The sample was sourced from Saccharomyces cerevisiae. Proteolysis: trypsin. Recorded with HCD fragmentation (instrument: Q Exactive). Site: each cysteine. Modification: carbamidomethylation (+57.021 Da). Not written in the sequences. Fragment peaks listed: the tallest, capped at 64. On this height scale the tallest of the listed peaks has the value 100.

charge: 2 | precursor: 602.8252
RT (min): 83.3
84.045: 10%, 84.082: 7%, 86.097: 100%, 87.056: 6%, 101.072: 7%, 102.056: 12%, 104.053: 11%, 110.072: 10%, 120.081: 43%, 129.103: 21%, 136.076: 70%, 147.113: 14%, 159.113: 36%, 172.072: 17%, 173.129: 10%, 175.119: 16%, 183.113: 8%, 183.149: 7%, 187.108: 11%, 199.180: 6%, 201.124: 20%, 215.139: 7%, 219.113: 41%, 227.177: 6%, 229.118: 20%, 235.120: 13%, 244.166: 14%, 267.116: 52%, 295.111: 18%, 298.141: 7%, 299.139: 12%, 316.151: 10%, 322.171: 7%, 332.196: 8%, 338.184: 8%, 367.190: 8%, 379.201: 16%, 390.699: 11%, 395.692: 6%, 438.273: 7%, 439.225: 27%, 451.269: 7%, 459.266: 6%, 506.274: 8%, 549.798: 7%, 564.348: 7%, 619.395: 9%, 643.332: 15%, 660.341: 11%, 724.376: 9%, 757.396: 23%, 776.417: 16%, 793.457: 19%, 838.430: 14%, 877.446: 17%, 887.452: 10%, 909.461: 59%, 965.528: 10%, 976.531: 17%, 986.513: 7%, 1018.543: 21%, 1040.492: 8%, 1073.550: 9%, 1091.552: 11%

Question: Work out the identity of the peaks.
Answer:
immonium K-NH3: 84.082
immonium L/I: 86.097
immonium N: 87.056
y1-H2O: 129.103
y1: 147.113
a2: 201.124
b2: 229.118
b3-H2O: 298.141
b3: 316.151
y7: 776.417
y9: 976.531
y10-H2O: 1073.550
y10: 1091.552

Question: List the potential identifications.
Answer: IDSLDSISNLK
P(correct): 0.99
Lower-ranked matches: n/a